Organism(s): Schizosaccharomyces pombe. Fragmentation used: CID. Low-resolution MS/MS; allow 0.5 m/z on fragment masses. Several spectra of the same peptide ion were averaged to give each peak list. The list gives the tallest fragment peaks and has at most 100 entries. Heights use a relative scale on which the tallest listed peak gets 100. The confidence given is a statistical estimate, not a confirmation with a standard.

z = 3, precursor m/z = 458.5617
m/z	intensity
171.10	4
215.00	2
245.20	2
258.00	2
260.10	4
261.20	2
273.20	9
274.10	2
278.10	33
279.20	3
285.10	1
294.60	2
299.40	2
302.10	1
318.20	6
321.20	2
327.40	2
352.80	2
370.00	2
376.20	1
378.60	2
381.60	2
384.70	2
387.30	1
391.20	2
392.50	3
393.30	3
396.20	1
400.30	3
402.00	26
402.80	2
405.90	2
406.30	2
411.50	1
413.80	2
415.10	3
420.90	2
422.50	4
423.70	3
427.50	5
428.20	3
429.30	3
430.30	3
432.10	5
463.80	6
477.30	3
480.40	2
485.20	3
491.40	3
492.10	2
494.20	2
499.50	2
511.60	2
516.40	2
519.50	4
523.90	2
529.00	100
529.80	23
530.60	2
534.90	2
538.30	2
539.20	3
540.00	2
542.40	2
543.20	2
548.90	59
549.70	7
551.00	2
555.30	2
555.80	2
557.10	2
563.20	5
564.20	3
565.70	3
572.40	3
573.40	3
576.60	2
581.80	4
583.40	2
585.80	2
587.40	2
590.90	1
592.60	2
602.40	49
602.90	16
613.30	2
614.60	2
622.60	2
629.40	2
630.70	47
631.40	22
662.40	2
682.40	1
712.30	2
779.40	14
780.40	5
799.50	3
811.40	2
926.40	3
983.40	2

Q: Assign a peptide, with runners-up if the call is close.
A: LGFPC(cam)HVAVDMK (prob. 0.99)

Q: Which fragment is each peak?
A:
y(2)	278.10
y(4)	492.10
y(5)	563.20
y(6)	662.40
y(7)	799.50
y(7)²⁺	400.30
y(9)²⁺	529.00
y(10)²⁺	602.40
y(10)³⁺	402.00
y(11)²⁺	630.70
b(2)	171.10
b(3)	318.20
b(6)	712.30
b(10)²⁺	548.90
y(5)-H2O²⁺	273.20
y(5) 13C	564.20

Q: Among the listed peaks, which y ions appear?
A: y2, y4, y5, y6, y7, y9, y10 and y11.

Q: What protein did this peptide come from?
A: Putative phosphoserine aminotransferase (SPAC1F12.07, Q10349), residues 125 to 136.

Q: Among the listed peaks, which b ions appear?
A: b2, b3, b6 and b10.

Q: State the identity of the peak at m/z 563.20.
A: The identity of the m/z 563.20 peak is y(5): the last 5 residues (AVDMK), charge 1+.